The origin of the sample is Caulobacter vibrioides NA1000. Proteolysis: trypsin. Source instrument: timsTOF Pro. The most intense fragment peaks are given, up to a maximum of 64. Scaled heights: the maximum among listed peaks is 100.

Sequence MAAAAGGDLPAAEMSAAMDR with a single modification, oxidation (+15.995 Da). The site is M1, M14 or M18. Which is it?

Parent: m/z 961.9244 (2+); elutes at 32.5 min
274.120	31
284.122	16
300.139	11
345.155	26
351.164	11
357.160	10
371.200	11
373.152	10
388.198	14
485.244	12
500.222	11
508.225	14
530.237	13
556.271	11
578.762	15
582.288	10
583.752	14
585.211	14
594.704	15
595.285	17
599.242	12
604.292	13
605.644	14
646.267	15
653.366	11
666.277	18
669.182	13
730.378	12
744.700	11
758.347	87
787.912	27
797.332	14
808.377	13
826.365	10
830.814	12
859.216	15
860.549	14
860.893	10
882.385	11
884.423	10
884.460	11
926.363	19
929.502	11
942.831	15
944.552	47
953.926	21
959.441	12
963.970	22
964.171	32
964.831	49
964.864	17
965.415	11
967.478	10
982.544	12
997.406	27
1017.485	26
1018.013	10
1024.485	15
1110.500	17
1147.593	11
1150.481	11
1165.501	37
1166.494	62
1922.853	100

The signal assigned to y4 at 508.225 and y6 at 666.277 is compatible with M18 and not with M14. The site that agrees with b3 at 274.120, b9 at 758.347 and y11 at 1165.501 is M18 and not M1. M18 bears the modification, and the peptide is MAAAAGGDLPAAEMSAAM(+15.99)DR.

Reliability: 0.95
Annotation:
274.120 b3
345.155 b4
508.225 y4
530.237 b7
666.277 y6
758.347 b9
797.332 y7
860.893 y18(2+)
926.363 y8
997.406 y9
1165.501 y11